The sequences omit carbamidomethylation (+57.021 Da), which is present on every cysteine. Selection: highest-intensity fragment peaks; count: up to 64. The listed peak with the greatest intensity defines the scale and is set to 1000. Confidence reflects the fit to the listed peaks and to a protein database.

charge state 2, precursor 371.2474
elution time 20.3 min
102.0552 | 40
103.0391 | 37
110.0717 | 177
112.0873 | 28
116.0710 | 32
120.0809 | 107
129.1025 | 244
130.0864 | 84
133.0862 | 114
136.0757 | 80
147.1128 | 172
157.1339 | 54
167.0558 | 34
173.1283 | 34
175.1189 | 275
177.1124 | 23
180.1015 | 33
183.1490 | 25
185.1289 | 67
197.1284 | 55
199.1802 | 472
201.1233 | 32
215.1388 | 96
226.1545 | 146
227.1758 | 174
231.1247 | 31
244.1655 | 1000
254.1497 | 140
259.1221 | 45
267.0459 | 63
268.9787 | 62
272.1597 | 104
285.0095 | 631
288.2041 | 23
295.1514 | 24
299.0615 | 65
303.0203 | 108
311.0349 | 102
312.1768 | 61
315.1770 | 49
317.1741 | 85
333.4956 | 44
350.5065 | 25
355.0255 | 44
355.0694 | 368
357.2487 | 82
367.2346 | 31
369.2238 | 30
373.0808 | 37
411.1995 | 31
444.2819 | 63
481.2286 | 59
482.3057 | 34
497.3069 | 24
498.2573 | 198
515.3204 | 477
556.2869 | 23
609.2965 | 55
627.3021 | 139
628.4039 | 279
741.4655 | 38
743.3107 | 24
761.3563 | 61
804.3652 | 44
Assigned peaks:
m/z 147.1128: y1
m/z 244.1655: y2
m/z 357.2487: y3
m/z 444.2819: y4
m/z 515.3204: y5
m/z 628.4039: y6
m/z 227.1758: b2
m/z 129.1025: y1-H2O
m/z 130.0864: y1-NH3
m/z 226.1545: y2-H2O
m/z 497.3069: y5-H2O
m/z 367.2346: b4-H2O
m/z 199.1802: a2
m/z 254.1497: int(LAS-H2O)
m/z 272.1597: int(LAS)
Possible sequences:
- ILASLPK: 98%
Error: +0.8 ppm; Matched intensity: 47%; Bonds covered: 6 of 6; Precursor neutral mass: 740.480 Da; Order not fixed by the main ion series: none

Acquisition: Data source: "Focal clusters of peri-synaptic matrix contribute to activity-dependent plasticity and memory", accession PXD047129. Species: Mus musculus. Cleaved with trypsin. Which instrument? Q Exactive HF.